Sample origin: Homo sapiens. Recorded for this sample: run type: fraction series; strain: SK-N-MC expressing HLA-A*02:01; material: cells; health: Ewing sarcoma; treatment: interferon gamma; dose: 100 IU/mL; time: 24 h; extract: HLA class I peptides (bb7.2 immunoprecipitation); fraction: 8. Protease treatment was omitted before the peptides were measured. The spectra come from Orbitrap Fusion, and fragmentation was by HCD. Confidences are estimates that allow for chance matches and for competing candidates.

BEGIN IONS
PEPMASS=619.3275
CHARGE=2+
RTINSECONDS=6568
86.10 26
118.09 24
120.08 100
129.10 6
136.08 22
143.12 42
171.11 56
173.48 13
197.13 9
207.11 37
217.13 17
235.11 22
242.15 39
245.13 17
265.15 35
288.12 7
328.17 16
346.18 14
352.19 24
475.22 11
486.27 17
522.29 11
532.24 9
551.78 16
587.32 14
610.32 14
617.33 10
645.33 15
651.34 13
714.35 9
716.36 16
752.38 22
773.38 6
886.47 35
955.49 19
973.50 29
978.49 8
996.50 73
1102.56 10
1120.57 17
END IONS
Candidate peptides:
#1 GLAPFTEGISFV - 99%
Modified residues: none
Elemental formula: C59H88N12O17
Error: +1.1 ppm
Protein match: Apolipoprotein L2 (APOL2, Q9BQE5)
Residues: 136-147
Organism: Homo sapiens
Residues whose order the peaks leave open: G1-L2, P4-F5
Peak annotations: 86.10 = immonium L/I, 118.09 = y1, 120.08 = immonium F, 143.12 = a2, 171.11 = b2, 207.11 = internal SF-CO, 217.13 = internal PF-CO, 235.11 = internal SF, 242.15 = b3, 245.13 = internal PF, 265.15 = y2, 288.12 = internal TEG, 328.17 = internal PFT-H2O, 346.18 = internal PFT, 352.19 = y3, 475.22 = internal PFTE, 486.27 = b5, 522.29 = y5, 532.24 = internal PFTEG, 587.32 = b6, 610.32 = parent-H2O^2, 645.33 = internal PFTEGI, 651.34 = y6, 716.36 = b7, 752.38 = y7, 773.38 = b8, 886.47 = b9, 955.49 = b10-H2O, 973.50 = b10, 978.49 = y9-H2O, 996.50 = y9, 1102.56 = b11-H2O, 1120.57 = b11